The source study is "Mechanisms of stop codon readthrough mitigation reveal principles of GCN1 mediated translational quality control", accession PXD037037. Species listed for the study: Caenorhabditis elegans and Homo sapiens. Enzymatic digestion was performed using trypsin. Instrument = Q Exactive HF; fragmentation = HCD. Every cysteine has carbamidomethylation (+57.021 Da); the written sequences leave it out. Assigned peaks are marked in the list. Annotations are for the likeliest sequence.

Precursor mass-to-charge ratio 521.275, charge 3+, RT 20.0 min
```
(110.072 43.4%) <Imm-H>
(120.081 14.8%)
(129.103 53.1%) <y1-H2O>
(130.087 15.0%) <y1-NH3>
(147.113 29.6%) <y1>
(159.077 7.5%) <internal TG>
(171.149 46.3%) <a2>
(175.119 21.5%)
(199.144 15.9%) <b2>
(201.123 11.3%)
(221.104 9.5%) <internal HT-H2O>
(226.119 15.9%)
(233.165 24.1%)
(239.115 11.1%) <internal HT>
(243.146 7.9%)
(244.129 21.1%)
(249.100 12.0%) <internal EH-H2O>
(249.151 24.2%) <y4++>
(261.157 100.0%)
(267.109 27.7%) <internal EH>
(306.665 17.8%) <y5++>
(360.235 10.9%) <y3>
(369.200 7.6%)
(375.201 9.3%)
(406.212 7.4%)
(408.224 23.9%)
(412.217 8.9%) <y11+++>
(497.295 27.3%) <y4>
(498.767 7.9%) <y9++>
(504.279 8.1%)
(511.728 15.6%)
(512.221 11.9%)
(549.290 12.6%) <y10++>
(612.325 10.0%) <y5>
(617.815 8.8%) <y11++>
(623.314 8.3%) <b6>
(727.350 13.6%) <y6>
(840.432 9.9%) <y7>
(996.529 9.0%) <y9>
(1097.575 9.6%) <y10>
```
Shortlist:
* VVEHTGVIDDHGRK, 99%
Modified residues: none; Monoisotopic mass: 1560.8009 Da; Protein's organism: Caenorhabditis elegans; Stretches of unproven order: G12-R13